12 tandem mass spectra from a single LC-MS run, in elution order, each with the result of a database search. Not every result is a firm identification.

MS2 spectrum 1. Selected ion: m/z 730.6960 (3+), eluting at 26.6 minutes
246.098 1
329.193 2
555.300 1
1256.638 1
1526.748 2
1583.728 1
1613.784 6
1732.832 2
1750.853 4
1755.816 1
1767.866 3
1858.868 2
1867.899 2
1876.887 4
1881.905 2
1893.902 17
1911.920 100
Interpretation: unidentified

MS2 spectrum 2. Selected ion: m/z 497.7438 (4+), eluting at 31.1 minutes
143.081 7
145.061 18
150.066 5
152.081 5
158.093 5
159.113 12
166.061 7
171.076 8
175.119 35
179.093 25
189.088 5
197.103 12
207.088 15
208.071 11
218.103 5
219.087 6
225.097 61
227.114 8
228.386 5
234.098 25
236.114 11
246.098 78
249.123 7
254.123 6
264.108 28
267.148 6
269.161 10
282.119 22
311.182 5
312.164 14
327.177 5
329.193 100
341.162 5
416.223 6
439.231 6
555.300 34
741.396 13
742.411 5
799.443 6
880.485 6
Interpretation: none found

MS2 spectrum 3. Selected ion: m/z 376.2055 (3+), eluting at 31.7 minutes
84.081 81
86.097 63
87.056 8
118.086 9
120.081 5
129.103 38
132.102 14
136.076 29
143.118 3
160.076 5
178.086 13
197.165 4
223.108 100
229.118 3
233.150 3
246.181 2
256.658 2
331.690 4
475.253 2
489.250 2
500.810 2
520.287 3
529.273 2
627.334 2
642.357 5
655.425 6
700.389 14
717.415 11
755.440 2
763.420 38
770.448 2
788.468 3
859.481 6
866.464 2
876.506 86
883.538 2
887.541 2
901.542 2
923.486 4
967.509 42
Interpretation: none found

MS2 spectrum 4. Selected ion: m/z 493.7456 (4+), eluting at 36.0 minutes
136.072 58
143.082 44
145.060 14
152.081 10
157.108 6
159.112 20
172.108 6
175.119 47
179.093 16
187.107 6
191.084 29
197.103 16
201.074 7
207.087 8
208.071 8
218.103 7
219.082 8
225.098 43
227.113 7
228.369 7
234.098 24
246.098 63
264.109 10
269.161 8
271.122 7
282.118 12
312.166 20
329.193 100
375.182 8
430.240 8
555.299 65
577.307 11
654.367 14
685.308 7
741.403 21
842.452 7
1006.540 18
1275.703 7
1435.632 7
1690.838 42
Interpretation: unknown

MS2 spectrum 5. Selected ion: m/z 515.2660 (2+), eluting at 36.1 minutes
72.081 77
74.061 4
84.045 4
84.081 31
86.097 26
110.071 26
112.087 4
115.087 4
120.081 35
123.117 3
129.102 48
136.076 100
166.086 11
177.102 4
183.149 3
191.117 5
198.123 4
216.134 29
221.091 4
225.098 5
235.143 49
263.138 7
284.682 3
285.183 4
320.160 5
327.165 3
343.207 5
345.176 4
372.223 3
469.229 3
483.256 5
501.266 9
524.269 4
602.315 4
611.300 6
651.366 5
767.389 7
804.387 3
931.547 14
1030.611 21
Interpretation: VYGVSKETF, 80%; else other, 20%
Peak labels: Imm-V 72.081, Imm-T 74.061, Imm-E-H2O 84.045, Imm-K-NH3 84.081, Imm-F 120.081, Imm-Y 136.076, y1 166.086, int(SK-H2O) 198.123, int(SK) 216.134, int(YG) 221.091, a2 235.143, b2 263.138, b3 320.160, int(SKE-H2O) 327.165, int(SKE) 345.176, int(GVSK) 372.223, y4 524.269, y5 611.300, y7 767.389

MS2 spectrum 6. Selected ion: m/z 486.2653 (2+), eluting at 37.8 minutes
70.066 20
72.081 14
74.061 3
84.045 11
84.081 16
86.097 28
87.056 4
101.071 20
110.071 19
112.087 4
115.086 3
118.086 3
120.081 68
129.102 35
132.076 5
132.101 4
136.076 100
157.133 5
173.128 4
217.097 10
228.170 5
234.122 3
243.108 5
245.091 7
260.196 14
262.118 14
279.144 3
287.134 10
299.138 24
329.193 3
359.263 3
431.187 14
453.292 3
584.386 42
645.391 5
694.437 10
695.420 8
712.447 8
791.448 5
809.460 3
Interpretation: YYNTAVKL, 45%; else KPARELNGS, 5%; else other, 50%
More than one peptide fits the precursor and some of the fragments.
Peak labels (top candidate): Imm-V 72.081, Imm-T 74.061, Imm-K-NH3 84.081, Imm-L/I 86.097, Imm-N 87.056, y1 132.101, Imm-Y 136.076, y2 260.196, int(NTA) 287.134, a2 299.138, y3 359.263, y6 645.391

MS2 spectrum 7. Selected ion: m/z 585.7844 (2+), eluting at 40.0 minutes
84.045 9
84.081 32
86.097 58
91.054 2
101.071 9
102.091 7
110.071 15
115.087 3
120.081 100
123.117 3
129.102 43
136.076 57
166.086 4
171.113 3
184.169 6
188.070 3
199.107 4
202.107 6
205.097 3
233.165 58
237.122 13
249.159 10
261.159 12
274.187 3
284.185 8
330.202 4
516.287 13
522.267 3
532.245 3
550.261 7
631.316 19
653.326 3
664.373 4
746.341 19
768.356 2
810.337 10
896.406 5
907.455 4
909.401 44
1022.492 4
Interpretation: no confident match

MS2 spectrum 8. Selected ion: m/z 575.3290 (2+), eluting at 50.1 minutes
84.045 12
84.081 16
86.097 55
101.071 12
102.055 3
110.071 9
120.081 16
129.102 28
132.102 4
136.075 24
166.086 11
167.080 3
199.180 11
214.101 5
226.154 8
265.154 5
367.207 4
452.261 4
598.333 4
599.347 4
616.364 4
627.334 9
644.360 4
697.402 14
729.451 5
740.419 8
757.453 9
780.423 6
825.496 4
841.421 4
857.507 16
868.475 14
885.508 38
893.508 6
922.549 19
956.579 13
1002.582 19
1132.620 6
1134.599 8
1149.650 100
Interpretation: RRSPFLQVF, 90%
Formula: C54H84N16O12; Theoretical neutral mass: 1148.6455 Da; Cleavages seen: 4 of 8; Order taken from the database: R1-F5
Peak labels: Imm-Q-NH3 84.045, Imm-L/I 86.097, Imm-Q 101.071, Imm-F 120.081, y1 166.086, y2 265.154, a5 616.364, b5-NH3 627.334, b5 644.360, a6 729.451, b6-NH3 740.419, b6 757.453, a7 857.507, b7-NH3 868.475, b7 885.508, prec 1149.650

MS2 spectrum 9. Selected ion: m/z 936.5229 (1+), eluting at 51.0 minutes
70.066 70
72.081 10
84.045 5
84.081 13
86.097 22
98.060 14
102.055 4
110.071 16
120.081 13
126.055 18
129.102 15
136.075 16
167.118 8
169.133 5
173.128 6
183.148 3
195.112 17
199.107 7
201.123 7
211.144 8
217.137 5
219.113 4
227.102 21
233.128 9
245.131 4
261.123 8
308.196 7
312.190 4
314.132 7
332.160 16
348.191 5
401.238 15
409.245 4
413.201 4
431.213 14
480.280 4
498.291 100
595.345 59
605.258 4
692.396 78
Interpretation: MLPPPPLTA, 90%
Formula: C44H73N9O11S; Theoretical neutral mass: 935.5150 Da; Cleavages seen: 4 of 8; Order taken from the database: M1-L2, P6-A9
Peak labels: Imm-P 70.066, Imm-L/I 86.097, int(PP-CO) 167.118, int(LP-CO) 183.148, int(PP) 195.112, int(LP) 211.144, a2 217.137, b2 245.131, int(LPP) 308.196, int(PLT) 312.190, y4 401.238, int(PPLT) 409.245, y5-H2O 480.280, y5 498.291, y6 595.345, y7 692.396

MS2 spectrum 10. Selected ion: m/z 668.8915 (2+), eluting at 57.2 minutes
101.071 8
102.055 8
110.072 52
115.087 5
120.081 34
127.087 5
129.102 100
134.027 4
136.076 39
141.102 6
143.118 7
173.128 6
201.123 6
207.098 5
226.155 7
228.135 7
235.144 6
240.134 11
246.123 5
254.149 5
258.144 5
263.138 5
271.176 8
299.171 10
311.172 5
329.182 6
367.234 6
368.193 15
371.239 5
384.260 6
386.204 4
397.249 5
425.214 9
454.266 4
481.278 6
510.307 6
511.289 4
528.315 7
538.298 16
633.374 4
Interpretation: none found

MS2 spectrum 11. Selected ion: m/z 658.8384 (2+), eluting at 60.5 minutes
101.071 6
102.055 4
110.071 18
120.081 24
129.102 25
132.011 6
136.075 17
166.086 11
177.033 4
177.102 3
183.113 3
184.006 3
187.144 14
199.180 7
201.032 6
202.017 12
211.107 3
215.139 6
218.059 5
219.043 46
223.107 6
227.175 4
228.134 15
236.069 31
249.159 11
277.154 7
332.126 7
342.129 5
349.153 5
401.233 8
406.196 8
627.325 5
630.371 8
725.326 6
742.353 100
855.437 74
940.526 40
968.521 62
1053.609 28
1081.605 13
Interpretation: RIMPEDIIINC, 98%
Formula: C56H97N15O17S2; Theoretical neutral mass: 1315.6628 Da; Cleavages seen: 6 of 10; Order taken from the database: R1-M3, P4-E5, N10-C11
Peak labels: Imm-E 102.055, int(II-CO) 199.180, y2-H2O 218.059, y2-NH3 219.043, int(II) 227.175, int(IN) 228.134, y2 236.069, y3-NH3 332.126, int(PED) 342.129, y3 349.153, b3 401.233, b5 627.325, b6-NH3 725.326, b6 742.353, b7 855.437, a8 940.526, b8 968.521, a9 1053.609, b9 1081.605

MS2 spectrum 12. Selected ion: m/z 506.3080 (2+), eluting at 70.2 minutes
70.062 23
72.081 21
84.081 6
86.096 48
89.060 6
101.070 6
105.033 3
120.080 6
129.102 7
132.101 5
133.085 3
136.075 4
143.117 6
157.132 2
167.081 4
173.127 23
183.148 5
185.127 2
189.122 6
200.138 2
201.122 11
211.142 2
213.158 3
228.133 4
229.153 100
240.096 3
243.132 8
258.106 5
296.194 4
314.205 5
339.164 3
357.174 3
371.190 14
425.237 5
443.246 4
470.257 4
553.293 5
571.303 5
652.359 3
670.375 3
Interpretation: TVLEQVLPI, 98%
Formula: C47H82N10O14; Theoretical neutral mass: 1010.6012 Da; Cleavages seen: 7 of 8; Order taken from the database: T1-V2
Peak labels: Imm-V 72.081, Imm-L/I 86.096, Imm-Q 101.070, y1 132.101, a2 173.127, int(QV-CO) 200.138, b2 201.122, y2-H2O 211.142, int(VL) 213.158, int(QV) 228.133, y2 229.153, int(EQ-H2O) 240.096, int(LE) 243.132, int(EQ) 258.106, b3-H2O 296.194, b3 314.205, int(EQV-H2O) 339.164, int(EQV) 357.174, int(LEQ) 371.190, b4-H2O 425.237, b4 443.246, int(VLEQ) 470.257, b5-H2O 553.293, b5 571.303, b6-H2O 652.359, b6 670.375

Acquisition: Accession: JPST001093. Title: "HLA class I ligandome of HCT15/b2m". Sample source (organism): Homo sapiens. These are peptides measured without any protease digest. The spectra were recorded on Q Exactive.